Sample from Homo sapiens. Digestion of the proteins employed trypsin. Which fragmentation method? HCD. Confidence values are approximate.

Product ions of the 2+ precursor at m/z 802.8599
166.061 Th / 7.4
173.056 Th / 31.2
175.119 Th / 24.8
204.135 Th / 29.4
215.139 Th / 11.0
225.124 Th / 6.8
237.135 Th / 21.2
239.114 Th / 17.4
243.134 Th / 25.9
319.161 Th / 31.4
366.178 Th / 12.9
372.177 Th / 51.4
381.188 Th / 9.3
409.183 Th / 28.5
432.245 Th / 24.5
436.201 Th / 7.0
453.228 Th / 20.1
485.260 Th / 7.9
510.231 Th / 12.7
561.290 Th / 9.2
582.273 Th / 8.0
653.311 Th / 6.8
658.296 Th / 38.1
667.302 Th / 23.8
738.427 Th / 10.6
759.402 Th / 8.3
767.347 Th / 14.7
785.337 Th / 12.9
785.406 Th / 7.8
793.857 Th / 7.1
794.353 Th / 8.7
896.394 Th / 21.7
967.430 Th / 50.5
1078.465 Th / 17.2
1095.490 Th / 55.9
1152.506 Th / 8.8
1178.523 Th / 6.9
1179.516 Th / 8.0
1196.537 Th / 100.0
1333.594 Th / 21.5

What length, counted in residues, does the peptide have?
The peptide is 13 residues long.

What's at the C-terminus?
The residue is arginine (R).

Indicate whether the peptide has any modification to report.
Yes. What should be reported: carbamylation on the N-terminus.

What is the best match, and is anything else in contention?
[+43.0058]-EVHTQAENAEFMR - 0.99

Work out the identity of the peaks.
175.119 y1 +R, 453.228 y3 +FM, 582.273 y4 +E, 653.311 y5 +A, 767.347 y6 +N, 896.394 y7 +E, 967.430 y8 +A, 1095.490 y9 +Q, 1196.537 y10 +T, 1333.594 y11 +H, 667.302 y11^2, 173.056 b1 +[+43.0058]-E, 409.183 b3 +VH, 510.231 b4 +T, 436.201 y3-NH3, 1078.465 y9-NH3, 1178.523 y10-H2O, 1179.516 y10-NH3, 658.296 y11-H2O^2, 381.188 a3, 793.857 p-H2O^2, 794.353 p-NH3^2, 237.135 int. VH, 239.114 int. HT

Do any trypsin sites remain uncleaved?
Zero missed sites.

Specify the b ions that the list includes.
b1, b3 and b4.